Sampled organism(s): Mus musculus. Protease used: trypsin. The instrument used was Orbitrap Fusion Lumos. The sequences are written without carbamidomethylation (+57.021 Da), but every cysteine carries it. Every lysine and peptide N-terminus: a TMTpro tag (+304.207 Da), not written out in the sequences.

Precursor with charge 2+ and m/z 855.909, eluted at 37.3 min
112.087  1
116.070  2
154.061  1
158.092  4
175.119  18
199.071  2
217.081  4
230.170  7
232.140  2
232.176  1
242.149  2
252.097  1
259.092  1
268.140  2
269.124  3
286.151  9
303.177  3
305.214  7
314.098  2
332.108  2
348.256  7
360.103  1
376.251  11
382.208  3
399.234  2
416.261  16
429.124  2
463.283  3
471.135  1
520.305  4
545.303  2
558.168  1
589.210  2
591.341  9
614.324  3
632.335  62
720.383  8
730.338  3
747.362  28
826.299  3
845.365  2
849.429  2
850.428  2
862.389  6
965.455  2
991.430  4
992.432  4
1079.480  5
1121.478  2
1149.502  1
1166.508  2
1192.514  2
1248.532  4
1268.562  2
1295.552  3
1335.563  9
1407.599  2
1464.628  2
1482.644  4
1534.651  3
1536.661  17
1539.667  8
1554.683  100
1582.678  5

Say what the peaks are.
175.119: y1, 303.177: y2, 416.261: y3, 545.303: y4, 632.335: y5, 747.362: y6, 862.389: y7, 991.430: y8, 1248.532: y11, 1335.563: y12, 376.251: b1, 463.283: b2, 520.305: b3, 591.341: b4, 720.383: b5, 849.429: b6, 1079.480: b8, 1166.508: b9, 1295.552: b10, 158.092: y1-NH3, 286.151: y2-NH3, 399.234: y3-NH3, 614.324: y5-H2O, 730.338: y6-NH3, 845.365: y7-NH3, 348.256: a1, 199.071: internal SE-H2O, 217.081: internal SE, 242.149: internal LQ, 259.092: internal EE, 314.098: internal DSE-H2O, 332.108: internal DSE, 360.103: internal EDD, 112.087: imm. R-NH3, 305.214: tag ion, 850.428: b6 isotope, 992.432: y8 isotope

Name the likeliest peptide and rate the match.
ASGAEEDDSELQR (prob. 0.99)

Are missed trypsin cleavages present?
None were missed.

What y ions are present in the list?
y1, y2, y3, y4, y5, y6, y7, y8, y11 and y12.